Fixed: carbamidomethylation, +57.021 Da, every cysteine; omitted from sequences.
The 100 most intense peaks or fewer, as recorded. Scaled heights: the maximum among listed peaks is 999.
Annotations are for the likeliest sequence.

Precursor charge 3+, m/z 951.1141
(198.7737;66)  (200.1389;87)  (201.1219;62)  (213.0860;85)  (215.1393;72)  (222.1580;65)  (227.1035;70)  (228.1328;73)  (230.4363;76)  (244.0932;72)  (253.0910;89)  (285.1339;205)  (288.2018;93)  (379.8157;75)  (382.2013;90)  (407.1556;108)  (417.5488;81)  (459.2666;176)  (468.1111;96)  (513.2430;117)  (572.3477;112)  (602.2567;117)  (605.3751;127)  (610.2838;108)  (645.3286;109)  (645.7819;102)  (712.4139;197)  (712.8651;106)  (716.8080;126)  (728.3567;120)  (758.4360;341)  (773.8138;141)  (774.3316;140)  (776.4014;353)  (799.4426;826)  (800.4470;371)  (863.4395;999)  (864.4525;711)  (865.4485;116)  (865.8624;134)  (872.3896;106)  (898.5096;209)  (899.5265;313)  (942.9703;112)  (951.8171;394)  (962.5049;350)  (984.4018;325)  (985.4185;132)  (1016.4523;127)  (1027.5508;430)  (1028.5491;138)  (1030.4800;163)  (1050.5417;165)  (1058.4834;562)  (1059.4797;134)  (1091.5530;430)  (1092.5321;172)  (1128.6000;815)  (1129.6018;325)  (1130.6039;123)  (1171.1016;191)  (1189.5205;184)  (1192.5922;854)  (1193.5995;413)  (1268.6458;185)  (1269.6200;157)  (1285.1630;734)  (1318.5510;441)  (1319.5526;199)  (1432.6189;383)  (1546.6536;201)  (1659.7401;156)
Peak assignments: int(NL-CO) 200.1389 | b2 215.1393 | int(NL) 228.1328 | int(EN) 244.0932 | y2 288.2018 | y4 459.2666 | y5 572.3477 | y7-CH4SO 712.4139 | b12^2 716.8080 | b13^2 773.8138 | y7 776.4014 | y8-CH4SO 799.4426 | y8-CH4SO isotope 800.4470 | y8 863.4395 | b15-NH3^2 872.3896 | y9-CH4SO 898.5096 | y9 962.5049 | y10-CH4SO 1027.5508 | y10-CH4SO isotope 1028.5491 | a9 1030.4800 | b9 1058.4834 | b9 isotope 1059.4797 | y10 1091.5530 | y11-CH4SO 1128.6000 | y11-CH4SO isotope 1129.6018 | y11-CH4SO 2nd isotope 1130.6039 | b10 1189.5205 | y11 1192.5922 | y11 isotope 1193.5995 | b11 1318.5510 | b11 isotope 1319.5526 | b12 1432.6189 | b13 1546.6536 | b14 1659.7401
ID: ITNDAREEEMENNLTEVSGM[+15.9949]LGNLR [99%]
Modified residues: oxidation on M20
Intensity explained: 61%
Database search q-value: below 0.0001
Protein: Synaptosomal-associated protein (MEDL_64888, A0A8S3VAL0)
Organism: Mytilus edulis
Neutral mass: 2850.320 Da
Order taken from the database: I1-T2, N3-E9, G19-M20, G22-N23, L24-R25

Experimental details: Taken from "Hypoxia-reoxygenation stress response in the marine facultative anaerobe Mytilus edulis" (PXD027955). The sample was taken from Mytilus edulis. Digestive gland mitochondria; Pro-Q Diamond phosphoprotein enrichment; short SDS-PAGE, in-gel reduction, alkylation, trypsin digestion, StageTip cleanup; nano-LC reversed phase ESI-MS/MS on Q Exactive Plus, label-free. Recorded for this sample: material: digestive gland mitochondria; extract: phosphoprotein enrichment; treatment: normoxic control. Proteolysis: trypsin.